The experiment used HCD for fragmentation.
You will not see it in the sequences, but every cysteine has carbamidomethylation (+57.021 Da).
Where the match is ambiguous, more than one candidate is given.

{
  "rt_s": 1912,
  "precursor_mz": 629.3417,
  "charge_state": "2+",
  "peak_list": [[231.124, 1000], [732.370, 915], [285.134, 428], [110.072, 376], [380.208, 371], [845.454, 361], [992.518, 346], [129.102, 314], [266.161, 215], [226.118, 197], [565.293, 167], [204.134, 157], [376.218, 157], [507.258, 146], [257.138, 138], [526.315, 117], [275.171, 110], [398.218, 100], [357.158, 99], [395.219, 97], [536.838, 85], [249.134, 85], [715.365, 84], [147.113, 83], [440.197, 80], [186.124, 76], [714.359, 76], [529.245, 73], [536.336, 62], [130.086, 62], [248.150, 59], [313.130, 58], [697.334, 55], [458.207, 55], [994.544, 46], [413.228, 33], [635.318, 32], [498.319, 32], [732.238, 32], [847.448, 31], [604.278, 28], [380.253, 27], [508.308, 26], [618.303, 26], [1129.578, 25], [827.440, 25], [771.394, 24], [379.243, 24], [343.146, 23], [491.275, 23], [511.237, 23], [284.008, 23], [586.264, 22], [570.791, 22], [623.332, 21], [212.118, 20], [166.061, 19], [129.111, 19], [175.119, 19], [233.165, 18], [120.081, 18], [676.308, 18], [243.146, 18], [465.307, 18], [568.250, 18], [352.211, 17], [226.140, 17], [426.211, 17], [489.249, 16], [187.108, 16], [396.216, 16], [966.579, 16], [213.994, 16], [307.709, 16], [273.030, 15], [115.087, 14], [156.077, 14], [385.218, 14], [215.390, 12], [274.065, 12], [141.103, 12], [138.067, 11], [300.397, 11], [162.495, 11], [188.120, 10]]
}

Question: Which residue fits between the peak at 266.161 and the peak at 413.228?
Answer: Between the peaks lies a gap of 147.067, matching phenylalanine (F), for which the residue mass is 147.068.

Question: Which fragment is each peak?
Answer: 147.11 y1 +K; 204.13 y2 +G; 275.17 y3 +A; 376.22 y4 +T; 507.26 y5 +M; 635.32 y6 +Q; 732.37 y7 +P; 845.45 y8 +I; 992.52 y9 +F; 1129.58 y10 +H; 565.29 y10++; 266.16 b2 +KH; 413.23 b3 +F; 526.32 b4 +I; 129.10 y1-H2O; 130.09 y1-NH3; 186.12 y2-H2O; 187.11 y2-NH3; 489.25 y5-H2O; 714.36 y7-H2O; 827.44 y8-H2O; 248.15 b2-H2O; 249.13 b2-NH3; 395.22 b3-H2O; 498.32 a4; 226.12 PQ internal; 257.14 HF-CO internal; 285.13 HF internal; 357.16 PQM internal; 398.22 HFI internal; 458.21 PQMT internal; 529.25 PQMTA internal; 586.26 PQMTAG internal; 110.07 imm(H); 120.08 imm(F)

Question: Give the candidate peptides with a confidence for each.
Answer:
* KHFIPQMTAGK, 99%

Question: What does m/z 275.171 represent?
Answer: m/z 275.171 is labelled y3, which refers to the last 3 residues (AGK), charge 1+.

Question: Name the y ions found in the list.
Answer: y1, y2, y3, y4, y5, y6, y7, y8, y9 and y10.

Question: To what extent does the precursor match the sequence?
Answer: Theory gives m/z 629.3423; the error is then -0.9 ppm.